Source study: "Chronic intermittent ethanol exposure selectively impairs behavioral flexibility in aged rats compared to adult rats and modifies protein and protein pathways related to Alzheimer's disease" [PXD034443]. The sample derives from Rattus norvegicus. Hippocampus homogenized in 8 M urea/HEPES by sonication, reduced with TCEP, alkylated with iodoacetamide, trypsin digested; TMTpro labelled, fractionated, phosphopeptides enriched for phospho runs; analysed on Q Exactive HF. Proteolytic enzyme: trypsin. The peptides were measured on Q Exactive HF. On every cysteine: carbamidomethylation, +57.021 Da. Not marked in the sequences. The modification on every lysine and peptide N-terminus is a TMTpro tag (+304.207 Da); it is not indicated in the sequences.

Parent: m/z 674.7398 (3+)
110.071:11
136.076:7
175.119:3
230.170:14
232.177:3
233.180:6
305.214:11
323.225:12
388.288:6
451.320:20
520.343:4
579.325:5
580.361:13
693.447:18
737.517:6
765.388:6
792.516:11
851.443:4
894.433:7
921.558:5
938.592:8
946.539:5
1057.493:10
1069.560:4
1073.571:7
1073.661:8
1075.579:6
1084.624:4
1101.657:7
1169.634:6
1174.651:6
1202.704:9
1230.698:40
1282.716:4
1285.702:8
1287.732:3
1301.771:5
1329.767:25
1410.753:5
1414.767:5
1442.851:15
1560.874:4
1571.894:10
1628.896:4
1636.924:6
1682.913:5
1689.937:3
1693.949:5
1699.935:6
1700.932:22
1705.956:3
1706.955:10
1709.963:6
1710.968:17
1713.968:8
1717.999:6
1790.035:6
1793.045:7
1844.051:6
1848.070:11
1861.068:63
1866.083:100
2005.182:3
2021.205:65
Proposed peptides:
#1 KSNYEVLEK - 0.99
PTMs: only the fixed ones
Molecular formula: C73[13C]21H155N15[15N]6O26
Bonds covered: 7 of 8
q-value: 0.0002
From protein: Focal adhesion kinase 1 (Ptk2, O35346)
Location: 191-199
Organism: Rattus norvegicus
Measured neutral mass: 2021.198 Da
Residues whose order the peaks leave open: S2-N3
Assigned peaks: 136.08 -> immonium Y, 305.21 -> whole tag, 451.32 -> y1, 580.36 -> y2, 693.45 -> y3, 737.52 -> b1, 792.52 -> y4, 921.56 -> y5, 938.59 -> b3, 1073.66 -> a4, 1084.62 -> y6, 1101.66 -> b4, 1202.70 -> a5, 1230.70 -> b5, 1285.70 -> y8, 1301.77 -> a6, 1329.77 -> b6, 1442.85 -> b7, 1571.89 -> b8